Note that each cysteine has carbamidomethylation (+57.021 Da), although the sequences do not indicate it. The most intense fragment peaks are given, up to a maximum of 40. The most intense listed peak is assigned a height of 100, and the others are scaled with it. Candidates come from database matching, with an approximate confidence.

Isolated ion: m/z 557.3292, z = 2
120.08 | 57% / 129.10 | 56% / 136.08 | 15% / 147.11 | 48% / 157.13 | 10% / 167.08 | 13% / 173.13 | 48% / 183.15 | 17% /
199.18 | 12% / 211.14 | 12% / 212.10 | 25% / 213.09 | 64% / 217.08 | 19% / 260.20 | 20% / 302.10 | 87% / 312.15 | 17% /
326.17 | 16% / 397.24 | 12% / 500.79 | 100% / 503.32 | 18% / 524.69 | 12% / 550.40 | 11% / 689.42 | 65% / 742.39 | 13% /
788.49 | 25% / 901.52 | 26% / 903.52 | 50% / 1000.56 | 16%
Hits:
1) LPDVSVGSVIK (99%)
Molecular formula: C50H88N12O16
Calculated monoisotopic mass: 1112.6441 Da
Neutral mass: 1112.644 Da
Order taken from the database: S5-V6, G7-V9
Peak annotations:
120.08 | 57% ? / 129.10 | 56% y1-H2O / 136.08 | 15% ? / 147.11 | 48% y1 / 157.13 | 10% ? / 167.08 | 13% ? / 173.13 | 48% ? / 183.15 | 17% a2 /
199.18 | 12% ? / 211.14 | 12% b2 / 212.10 | 25% ? / 213.09 | 64% internal PD / 217.08 | 19% ? / 260.20 | 20% y2 / 302.10 | 87% ? / 312.15 | 17% internal PDV /
326.17 | 16% b3 / 397.24 | 12% ? / 500.79 | 100% y10^2 / 503.32 | 18% y5 / 524.69 | 12% ? / 550.40 | 11% ? / 689.42 | 65% y7 / 742.39 | 13% ? /
788.49 | 25% y8 / 901.52 | 26% ? / 903.52 | 50% y9 / 1000.56 | 16% y10

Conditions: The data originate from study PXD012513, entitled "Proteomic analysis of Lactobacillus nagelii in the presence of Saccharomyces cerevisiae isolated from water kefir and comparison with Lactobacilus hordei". Label-free proteomics of water kefir lactic acid bacteria (Lactobacillus nagelii and Lactobacillus hordei) grown alone or in co-culture with Saccharomyces cerevisiae, to predict metabolic exchange between bacteria and yeast. Cultures were grown in water kefir medium for 10 h in triplicate; this dataset holds a single-culture L. hordei run. Conditions of this sample: organism: Liquorilactobacillus hordei; strain: TMW 1.1822; material: whole culture cells; treatment: none (single culture); time: 10 hour; medium: water kefir medium. Proteins were cut into peptides with trypsin. Acquired on Q Exactive HF with HCD.